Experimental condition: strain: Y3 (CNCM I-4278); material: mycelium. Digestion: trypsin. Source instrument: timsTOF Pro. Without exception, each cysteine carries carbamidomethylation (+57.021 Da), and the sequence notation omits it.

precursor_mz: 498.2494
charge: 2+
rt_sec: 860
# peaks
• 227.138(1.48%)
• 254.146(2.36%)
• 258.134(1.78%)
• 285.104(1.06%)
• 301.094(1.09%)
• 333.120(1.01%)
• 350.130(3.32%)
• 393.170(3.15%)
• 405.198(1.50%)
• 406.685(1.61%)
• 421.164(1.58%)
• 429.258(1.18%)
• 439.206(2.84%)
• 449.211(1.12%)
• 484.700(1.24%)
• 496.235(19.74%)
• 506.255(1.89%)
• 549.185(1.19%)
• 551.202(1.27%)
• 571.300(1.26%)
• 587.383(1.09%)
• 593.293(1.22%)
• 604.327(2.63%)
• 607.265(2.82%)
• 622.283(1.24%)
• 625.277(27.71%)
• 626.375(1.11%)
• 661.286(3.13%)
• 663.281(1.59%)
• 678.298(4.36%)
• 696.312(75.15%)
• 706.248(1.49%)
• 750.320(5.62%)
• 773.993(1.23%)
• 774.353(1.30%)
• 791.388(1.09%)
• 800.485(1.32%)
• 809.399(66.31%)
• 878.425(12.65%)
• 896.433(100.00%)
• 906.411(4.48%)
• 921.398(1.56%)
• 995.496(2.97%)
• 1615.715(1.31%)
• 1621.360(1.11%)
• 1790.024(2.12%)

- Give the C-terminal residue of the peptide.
  K, lysine.

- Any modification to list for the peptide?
  None.

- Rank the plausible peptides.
  - VSLAEGYEK, 99%

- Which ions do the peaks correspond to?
  internal EGY 350.130, y7++ 405.198, y4 496.235, y5-H2O 607.265, y5 625.277, y6-H2O 678.298, y6 696.312, y7-H2O 791.388, y7 809.399, y8-H2O 878.425, y8 896.433, prec 995.496

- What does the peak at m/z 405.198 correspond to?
  The ion y7++ accounts for m/z 405.198: the last 7 residues (LAEGYEK), charge 2+.

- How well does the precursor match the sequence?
  The theoretical m/z is 498.2558, which gives an error of -12.9 ppm.

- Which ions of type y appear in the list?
  y4, y5, y6, y7 and y8.